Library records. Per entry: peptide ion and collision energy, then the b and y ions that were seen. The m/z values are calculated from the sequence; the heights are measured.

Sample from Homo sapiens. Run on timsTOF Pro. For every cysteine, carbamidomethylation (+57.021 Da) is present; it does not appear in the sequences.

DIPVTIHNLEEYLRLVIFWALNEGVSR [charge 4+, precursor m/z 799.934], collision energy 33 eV
262.151	54	y(2)
361.219	58	y(3)
387.709	80	y(7)^2
418.241	35	y(4)
425.239	56	b(4)
547.283	64	y(5)
589.801	76	y(10)^2
661.326	88	y(6)
712.856	47	b(12)^2
774.410	28	y(7)
845.448	40	y(8)
847.449	35	b(14)^2
1010.067	44	b(17)^2
1031.527	86	y(9)
1083.602	58	b(18)^2
1176.641	69	b(19)^2
1178.595	27	y(10)
1212.160	100	b(20)^2

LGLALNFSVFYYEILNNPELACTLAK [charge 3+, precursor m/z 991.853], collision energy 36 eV
284.197	45	b(3)
331.234	51	y(3)
355.234	8	b(4)
432.282	35	y(4)
453.242	36	y(8)^2
468.318	94	b(5)
501.768	81	y(9)^2
558.790	34	y(10)^2
582.361	70	b(6)
592.312	66	y(5)
615.811	60	y(11)^2
663.349	98	y(6)
672.353	53	y(12)^2
728.895	20	y(13)^2
729.429	36	b(7)
776.433	81	y(7)
793.416	41	y(14)^2
816.461	27	b(8)
874.948	40	y(15)^2
905.476	14	y(8)
915.530	37	b(9)
956.480	30	y(16)^2
1002.529	100	y(9)
1062.598	16	b(10)
1079.548	35	y(18)^2
1116.572	71	y(10)
1123.064	25	y(19)^2
1225.662	4	b(11)
1230.615	49	y(11)
1343.699	9	y(12)
1388.725	19	b(12)
1517.767	37	b(13)
1630.852	34	b(14)

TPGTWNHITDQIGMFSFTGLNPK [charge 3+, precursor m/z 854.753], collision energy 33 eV
244.166	30	y(2)
357.177	46	b(4)
358.208	63	y(3)
454.225	15	b(8)^2
471.293	23	y(4)
504.749	31	b(9)^2
528.314	45	y(5)
543.256	35	b(5)
562.262	40	b(10)^2
626.291	100	b(11)^2
629.362	44	y(6)
656.342	21	y(12)^2
657.299	19	b(6)
682.833	81	b(12)^2
711.344	61	b(13)^2
720.371	25	y(13)^2
776.430	30	y(7)
776.864	34	b(14)^2
794.358	27	b(7)
828.409	29	y(15)^2
850.398	42	b(15)^2
863.462	55	y(8)
893.914	3	b(16)^2
907.442	42	b(8)
967.449	31	b(17)^2
1010.501	26	y(18)^2
1010.531	17	y(9)
1017.973	35	b(18)^2
1103.025	33	b(20)^2
1103.541	21	y(19)^2
1141.571	10	y(10)
1160.047	27	b(21)^2
1182.576	10	y(21)^2
1198.593	16	y(11)
1251.575	23	b(11)
1311.677	32	y(12)
1364.659	15	b(12)

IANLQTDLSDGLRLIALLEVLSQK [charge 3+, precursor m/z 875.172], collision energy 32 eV
275.171	100	y(2)
299.171	71	b(3)
412.255	55	b(4)
540.314	88	b(5)
816.483	40	y(7)
869.473	55	b(8)
1000.604	50	y(9)
1106.631	79	y(20)^2
1131.657	80	b(21)^2

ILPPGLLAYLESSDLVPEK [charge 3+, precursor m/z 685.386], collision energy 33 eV
373.208	28	y(3)
472.277	53	y(4)
478.302	33	b(5)
591.386	60	b(6)
700.388	35	y(6)
704.471	43	b(7)
775.508	46	b(8)
787.420	60	y(7)
874.452	48	y(8)
914.491	100	y(17)^2
1003.494	69	y(9)
1469.789	8	b(14)

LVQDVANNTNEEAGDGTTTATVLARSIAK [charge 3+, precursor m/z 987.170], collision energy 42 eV
341.218	65	b(3)
456.245	53	b(4)
555.314	100	b(5)
565.848	92	y(11)^2
574.367	73	y(5)
616.372	90	y(12)^2
626.351	48	b(6)
645.404	33	y(6)
695.407	82	y(14)^2
740.394	57	b(7)
752.920	47	y(15)^2
758.488	47	y(7)
781.431	67	y(16)^2
854.437	60	b(8)
857.557	93	y(8)
881.471	79	y(18)^2
945.992	68	y(19)^2
958.604	23	y(9)
1003.013	67	y(20)^2
1110.559	74	y(22)^2
1130.689	22	y(11)
1167.580	55	y(23)^2
1198.570	77	b(11)
1203.099	88	y(24)^2
1252.633	38	y(25)^2
1310.146	77	y(26)^2
1374.176	88	y(27)^2
1561.854	8	y(16)

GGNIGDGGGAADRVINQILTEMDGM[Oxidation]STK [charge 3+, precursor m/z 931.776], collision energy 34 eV
342.177	56	b(4)
482.228	46	y(4)
514.226	49	b(6)
539.249	44	y(5)
571.247	29	b(7)
621.291	43	y(11)^2
654.276	43	y(6)
776.877	85	b(17)^2
785.317	42	y(7)
833.419	100	b(18)^2
889.961	51	b(19)^2
914.359	34	y(8)
1005.006	34	b(21)^2
1015.407	66	y(9)
1128.491	13	y(10)
1226.576	49	y(24)^2